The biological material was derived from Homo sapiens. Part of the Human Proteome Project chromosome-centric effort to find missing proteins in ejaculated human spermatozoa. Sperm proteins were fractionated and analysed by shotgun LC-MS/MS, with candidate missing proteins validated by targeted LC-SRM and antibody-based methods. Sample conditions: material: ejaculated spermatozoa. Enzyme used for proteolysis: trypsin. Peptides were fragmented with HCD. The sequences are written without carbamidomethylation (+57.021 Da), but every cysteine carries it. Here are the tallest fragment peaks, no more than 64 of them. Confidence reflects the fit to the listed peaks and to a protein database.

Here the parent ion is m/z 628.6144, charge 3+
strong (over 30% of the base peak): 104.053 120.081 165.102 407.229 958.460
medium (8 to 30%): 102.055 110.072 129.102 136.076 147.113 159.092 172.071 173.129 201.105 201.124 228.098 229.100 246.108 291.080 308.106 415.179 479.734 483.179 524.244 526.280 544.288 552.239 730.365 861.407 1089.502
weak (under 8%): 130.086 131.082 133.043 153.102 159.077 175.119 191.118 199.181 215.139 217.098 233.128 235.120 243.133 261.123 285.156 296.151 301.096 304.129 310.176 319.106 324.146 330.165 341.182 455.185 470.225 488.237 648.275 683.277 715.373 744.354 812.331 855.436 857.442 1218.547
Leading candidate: FCSASLEMPMWHPYK
Confidence: 0.99
Modified residues: only the fixed ones
Calculated mass: 1882.8205 Da
Error: +0.5 ppm
Explained intensity: 76%
Measured neutral mass: 1882.821 Da
Residues the ladder does not order: F1-C2, S3-L6
Ions assigned: 120.081 is imm(F); 958.460 is y7+; 407.229 is y3+; 104.053 is imm(M); 552.239 is internal PMWH; 479.734 is y7++; 110.072 is imm(H); 147.113 is y1+; 102.055 is imm(E); 730.365 is y5+; 308.106 is b2+; 129.102 is y1-H2O+; 861.407 is y6+; 1089.502 is y8+; 159.092 is imm(W); 173.129 is internal SL-CO; 544.288 is y4+; 136.076 is imm(Y); 201.124 is internal SL; 229.100 is internal MP; 415.179 is internal PMW; 526.280 is y4-H2O+; 201.105 is internal MP-CO; 246.108 is internal SAS; 228.098 is internal SAS-H2O; 130.086 is y1-NH3+; 330.165 is internal SLE; 243.133 is internal LE; 310.176 is y2+; 235.120 is internal HP; 233.128 is internal PY-CO; 159.077 is internal SA; 133.043 is imm(C(cam)); 261.123 is internal PY; 1218.547 is y9+; 455.185 is internal MWH; 301.096 is internal CSA-H2O; 648.275 is b6-H2O+; 215.139 is internal LE-CO; 319.106 is internal CSA; 296.151 is internal WH-CO; 131.082 is internal SA-CO; 324.146 is internal WH